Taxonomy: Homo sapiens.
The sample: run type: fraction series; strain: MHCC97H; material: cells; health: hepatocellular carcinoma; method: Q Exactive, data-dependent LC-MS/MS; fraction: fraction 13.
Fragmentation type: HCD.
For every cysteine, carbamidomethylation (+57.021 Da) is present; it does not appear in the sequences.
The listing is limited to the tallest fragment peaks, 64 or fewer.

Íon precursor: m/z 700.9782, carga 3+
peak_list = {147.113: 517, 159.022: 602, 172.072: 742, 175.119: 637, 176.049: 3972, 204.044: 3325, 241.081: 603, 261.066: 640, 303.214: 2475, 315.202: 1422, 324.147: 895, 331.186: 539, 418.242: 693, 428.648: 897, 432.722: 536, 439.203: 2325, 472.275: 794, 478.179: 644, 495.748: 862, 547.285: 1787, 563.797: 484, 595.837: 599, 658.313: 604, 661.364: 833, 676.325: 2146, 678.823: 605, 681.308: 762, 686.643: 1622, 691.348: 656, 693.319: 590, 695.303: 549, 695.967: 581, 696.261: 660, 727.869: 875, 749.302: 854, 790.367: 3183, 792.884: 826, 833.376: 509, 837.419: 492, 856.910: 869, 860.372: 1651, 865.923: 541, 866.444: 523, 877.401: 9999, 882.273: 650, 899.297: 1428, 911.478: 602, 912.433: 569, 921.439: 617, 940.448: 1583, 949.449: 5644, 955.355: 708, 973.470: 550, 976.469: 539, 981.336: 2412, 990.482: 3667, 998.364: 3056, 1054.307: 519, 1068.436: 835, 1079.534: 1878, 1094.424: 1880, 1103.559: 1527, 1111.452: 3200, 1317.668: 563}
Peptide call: (carb)-CGQEEHDVLLSNEEDRK
Assignment confidence: 99%
Not ruled out: nothing close
Modifications: carbamylation on the N-terminus
Monoisotopic mass: 2099.9178 Da
Intensity explained: 69%
Backbone bonds with an ion: 15 of 16
Protein match: Testin (TES, Q9UGI8)
Organism: Homo sapiens
What each peak is: 147.113 [y(1)]; 176.049 [a(1)]; 204.044 [b(1)]; 261.066 [b(2)]; 303.214 [y(2)]; 418.242 [y(3)]; 439.203 [y(7)(2+)]; 495.748 [y(8)(2+)]; 547.285 [y(4)]; 658.313 [y(5)-H2O]; 676.325 [y(5)]; 695.303 [precursor-NH3(3+)]; 727.869 [y(12)(2+)]; 790.367 [y(6)]; 856.910 [y(14)(2+)]; 860.372 [y(7)-NH3]; 877.401 [y(7)]; 882.273 [b(7)-NH3]; 899.297 [b(7)]; 912.433 [y(15)-NH3(2+)]; 940.448 [y(16)-H2O(2+)]; 949.449 [y(16)(2+)]; 981.336 [b(8)-NH3]; 990.482 [y(8)]; 998.364 [b(8)]; 1094.424 [b(9)-NH3]; 1111.452 [b(9)]; 1317.668 [y(11)]